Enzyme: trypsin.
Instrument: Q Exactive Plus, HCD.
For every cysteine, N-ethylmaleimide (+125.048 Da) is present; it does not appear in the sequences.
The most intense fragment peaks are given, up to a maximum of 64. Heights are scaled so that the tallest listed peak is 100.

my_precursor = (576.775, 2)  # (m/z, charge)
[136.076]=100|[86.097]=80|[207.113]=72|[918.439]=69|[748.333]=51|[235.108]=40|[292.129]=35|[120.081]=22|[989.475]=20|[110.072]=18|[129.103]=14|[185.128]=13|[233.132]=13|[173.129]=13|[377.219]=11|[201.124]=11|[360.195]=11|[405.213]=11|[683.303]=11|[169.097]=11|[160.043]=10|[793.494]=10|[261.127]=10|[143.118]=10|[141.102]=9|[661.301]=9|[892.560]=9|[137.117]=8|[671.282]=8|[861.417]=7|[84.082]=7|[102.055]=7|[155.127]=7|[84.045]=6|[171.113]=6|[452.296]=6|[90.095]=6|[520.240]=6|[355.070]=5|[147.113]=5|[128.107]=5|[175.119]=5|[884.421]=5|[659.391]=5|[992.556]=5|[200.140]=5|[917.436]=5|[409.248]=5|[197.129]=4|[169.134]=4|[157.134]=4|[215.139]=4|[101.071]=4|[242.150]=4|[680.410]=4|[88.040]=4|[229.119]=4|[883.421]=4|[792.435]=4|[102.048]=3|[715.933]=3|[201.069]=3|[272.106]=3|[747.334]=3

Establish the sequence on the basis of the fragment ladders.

The precursor, m/z 576.775 with charge state 2+, has neutral mass 1151.535 Da.

y ions in order from the C-terminus, measured from water plus a proton (19.018):
y1 185.128: +166.110 = R(+10.01)
y? 661.301: +476.173 = a stretch of undetermined residues
y? 748.333: +87.032 = S
y? 861.417: +113.084 = L/I
y? 918.439: +57.022 = G
y? 989.475: +71.036 = A
From the last y ion to the whole peptide (MH+): 163.07 = Y

Beginning at a proton (1.007), read the b ions from the N-terminus:
b2 235.108: +234.101 = possibly A + Y, or F + S, or H + P
b3 292.129: +57.021 = G
b4 405.213: +113.084 = L/I

Result: YAGLS<476.173>R[+10.0083], incomplete where a mass is shown. Each L may be isoleucine.

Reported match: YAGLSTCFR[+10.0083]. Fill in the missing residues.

- TC[+125.0477]F: calculated 476.173, observed 476.173
The peptide's calculated mass is 1151.531 Da.

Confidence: almost certain, 99%
Identified fragments:
m/z 86.097: immonium L/I
m/z 120.081: immonium F
m/z 136.076: immonium Y
m/z 143.118: int GL-CO
m/z 171.113: int GL
m/z 173.129: int LS-CO
m/z 185.128: y1
m/z 201.124: int LS
m/z 207.113: a2
m/z 235.108: b2
m/z 242.150: int AGL
m/z 292.129: b3
m/z 377.219: a4
m/z 405.213: b4
m/z 661.301: y4
m/z 748.333: y5
m/z 861.417: y6
m/z 918.439: y7
m/z 989.475: y8